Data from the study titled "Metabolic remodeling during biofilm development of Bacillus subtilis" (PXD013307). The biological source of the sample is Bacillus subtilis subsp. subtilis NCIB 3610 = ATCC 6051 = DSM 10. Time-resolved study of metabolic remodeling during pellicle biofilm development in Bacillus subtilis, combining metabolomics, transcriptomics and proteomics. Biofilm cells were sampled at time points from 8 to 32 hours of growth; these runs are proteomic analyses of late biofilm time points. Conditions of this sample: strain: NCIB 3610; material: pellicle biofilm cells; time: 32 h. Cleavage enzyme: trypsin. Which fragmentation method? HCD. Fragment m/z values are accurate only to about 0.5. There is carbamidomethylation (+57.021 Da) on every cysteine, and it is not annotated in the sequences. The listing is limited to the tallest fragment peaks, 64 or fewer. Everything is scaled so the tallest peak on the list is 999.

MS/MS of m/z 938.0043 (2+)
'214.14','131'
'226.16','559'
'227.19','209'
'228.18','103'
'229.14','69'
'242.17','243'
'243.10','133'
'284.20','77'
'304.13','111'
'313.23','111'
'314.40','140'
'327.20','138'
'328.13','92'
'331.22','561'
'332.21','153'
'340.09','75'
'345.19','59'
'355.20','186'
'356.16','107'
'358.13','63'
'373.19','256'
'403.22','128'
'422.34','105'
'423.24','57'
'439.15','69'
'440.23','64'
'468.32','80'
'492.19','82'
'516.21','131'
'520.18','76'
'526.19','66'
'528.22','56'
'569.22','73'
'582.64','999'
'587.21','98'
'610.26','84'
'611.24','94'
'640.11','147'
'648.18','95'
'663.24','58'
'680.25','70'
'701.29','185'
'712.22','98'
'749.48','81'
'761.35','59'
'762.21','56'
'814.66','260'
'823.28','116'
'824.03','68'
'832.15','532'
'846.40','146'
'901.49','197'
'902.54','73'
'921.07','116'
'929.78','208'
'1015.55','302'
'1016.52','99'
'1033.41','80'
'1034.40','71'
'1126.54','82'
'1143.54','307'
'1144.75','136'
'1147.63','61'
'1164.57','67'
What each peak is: {"y2": 331.22, "y5": 680.25, "y10++": 582.64, "y11++": 640.11, "b3": 242.17, "b4": 355.20, "b5": 468.32, "b7": 712.22, "y2-H2O": 313.23, "y5-NH3": 663.24, "y9-NH3": 1033.41, "a3": 214.14, "a4": 327.20, "a6": 569.22}
Putative peptide: AIGLLEDLGAIEYADRR (99%)
Elemental formula: C82H135N23O27
Mass error: +2.3 ppm
Backbone bonds with an ion: 7 of 16
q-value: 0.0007
Precursor neutral mass: 1873.994 Da
Residues whose order the peaks leave open: A1-G3, L8-E12, Y13-D15